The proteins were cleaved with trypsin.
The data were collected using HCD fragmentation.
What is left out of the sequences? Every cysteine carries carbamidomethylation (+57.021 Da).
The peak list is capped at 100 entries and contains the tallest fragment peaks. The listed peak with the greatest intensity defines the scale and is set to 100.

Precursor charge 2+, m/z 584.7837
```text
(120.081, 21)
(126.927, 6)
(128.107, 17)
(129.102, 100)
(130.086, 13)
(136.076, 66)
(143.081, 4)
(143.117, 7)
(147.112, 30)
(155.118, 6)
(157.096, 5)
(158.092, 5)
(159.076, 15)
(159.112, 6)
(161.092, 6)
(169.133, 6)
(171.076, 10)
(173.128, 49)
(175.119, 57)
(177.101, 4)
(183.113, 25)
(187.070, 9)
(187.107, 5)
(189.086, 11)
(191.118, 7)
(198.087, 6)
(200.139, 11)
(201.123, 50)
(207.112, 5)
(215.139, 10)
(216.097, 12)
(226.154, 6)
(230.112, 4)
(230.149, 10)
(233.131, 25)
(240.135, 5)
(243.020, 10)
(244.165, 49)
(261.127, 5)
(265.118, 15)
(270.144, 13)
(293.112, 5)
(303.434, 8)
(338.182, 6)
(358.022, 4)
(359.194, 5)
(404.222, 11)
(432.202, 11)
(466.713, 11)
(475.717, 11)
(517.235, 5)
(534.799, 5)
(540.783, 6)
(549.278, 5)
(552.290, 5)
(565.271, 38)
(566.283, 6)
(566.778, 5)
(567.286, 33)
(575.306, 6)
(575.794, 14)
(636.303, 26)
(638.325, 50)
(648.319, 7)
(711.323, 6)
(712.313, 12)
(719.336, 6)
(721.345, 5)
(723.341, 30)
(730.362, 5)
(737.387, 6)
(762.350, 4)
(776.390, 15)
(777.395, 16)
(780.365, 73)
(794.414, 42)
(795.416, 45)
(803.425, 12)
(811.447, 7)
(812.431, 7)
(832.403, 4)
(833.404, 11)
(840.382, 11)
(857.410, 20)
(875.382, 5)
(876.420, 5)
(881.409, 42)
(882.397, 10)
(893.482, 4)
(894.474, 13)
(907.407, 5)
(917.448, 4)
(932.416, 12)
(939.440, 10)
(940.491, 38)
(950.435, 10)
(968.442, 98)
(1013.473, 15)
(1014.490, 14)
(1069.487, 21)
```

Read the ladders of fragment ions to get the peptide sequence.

For precursor m/z 584.7837 and charge 2+: neutral mass 1167.553 Da.

The y ladder begins at 19.018 (water plus a proton) and is read from the C-terminus:
y1 175.119: +156.101 = R
y? 565.271: +390.152 = a stretch that the mass alone does not identify
y? 636.303: +71.032 = A
y? 723.341: +87.038 = S
y? 780.365: +57.024 = G
y? 881.409: +101.044 = T
y? 968.442: +87.033 = S
y? 1069.487: +101.045 = T
Interval from the last y ion to the full peptide (MH+): 99.07 = V

Together the steps give VTSTGSA{390.152}R, with each open stretch written as its mass.

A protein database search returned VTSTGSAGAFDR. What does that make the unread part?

GAFD weighs 390.154, for the gap of 390.152.
Calculated mass 1167.552 Da; observed 1167.553 Da.

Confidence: firm
Labelled peaks: 120.081 = imm F, 158.092 = y_1-NH3+, 173.128 = a_2+, 175.119 = y_1+, 183.113 = b_2-H2O+, 198.087 = internal GSA-H2O, 201.123 = b_2+, 216.097 = internal GSA, 270.144 = b_3-H2O+, 432.202 = y_9-H2O++, 475.717 = y_10-H2O++, 565.271 = y_5+, 636.303 = y_6+, 723.341 = y_7+, 762.350 = y_8-H2O+, 780.365 = y_8+, 881.409 = y_9+, 950.435 = y_10-H2O+, 968.442 = y_10+, 1069.487 = y_11+